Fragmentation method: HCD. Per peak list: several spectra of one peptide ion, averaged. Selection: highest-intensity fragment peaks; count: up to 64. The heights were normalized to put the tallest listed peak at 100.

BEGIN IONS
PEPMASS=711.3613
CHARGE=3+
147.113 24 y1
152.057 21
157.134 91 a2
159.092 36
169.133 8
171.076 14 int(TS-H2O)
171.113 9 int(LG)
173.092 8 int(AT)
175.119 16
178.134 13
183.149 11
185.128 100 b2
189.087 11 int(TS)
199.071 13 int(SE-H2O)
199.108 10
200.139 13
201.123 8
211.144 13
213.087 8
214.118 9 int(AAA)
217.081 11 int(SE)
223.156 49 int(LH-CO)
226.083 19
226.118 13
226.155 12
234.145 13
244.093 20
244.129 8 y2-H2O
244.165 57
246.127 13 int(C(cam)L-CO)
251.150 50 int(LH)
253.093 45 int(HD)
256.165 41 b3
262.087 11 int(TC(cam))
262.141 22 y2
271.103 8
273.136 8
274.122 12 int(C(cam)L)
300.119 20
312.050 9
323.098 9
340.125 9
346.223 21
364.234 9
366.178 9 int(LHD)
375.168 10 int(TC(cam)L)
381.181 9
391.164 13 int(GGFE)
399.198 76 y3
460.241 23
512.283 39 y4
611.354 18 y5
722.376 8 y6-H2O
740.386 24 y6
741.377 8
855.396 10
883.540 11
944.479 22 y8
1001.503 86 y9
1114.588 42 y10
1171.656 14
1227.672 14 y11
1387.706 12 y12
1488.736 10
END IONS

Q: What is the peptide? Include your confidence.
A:
- LAAATSETC(cam)LLGGFEVLHDK (near certain)

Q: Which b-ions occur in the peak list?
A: b2 and b3.

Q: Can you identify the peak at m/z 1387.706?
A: m/z 1387.706 is identified as y12, representing the last 12 residues (CLLGGFEVLHDK), charge 1+.